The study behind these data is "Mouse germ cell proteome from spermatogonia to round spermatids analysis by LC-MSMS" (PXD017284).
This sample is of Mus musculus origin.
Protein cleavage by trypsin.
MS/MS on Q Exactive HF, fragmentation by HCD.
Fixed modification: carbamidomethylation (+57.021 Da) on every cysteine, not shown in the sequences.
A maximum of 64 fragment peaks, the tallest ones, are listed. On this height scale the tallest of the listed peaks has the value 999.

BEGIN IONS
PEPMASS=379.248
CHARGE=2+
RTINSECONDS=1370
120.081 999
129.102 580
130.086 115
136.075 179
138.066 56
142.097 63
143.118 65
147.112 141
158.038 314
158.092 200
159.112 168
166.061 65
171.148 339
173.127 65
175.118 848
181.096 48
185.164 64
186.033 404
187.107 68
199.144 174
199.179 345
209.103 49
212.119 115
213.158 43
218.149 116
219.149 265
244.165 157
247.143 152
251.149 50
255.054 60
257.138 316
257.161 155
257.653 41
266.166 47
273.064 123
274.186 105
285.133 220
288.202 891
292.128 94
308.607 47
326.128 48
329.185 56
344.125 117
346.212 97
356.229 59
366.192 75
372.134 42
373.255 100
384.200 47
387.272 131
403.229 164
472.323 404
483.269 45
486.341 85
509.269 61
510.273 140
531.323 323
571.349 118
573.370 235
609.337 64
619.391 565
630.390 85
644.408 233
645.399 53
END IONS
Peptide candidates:
1. ILSGVIR, fair
Ion assignments: 158.09 -> y(1)-NH3, 175.12 -> y(1), 199.18 -> a(2), 257.16 -> y(5)-H2O++, 257.65 -> y(5)-NH3++, 266.17 -> y(5)++, 288.20 -> y(2), 387.27 -> y(3), 531.32 -> y(5), 644.41 -> y(6)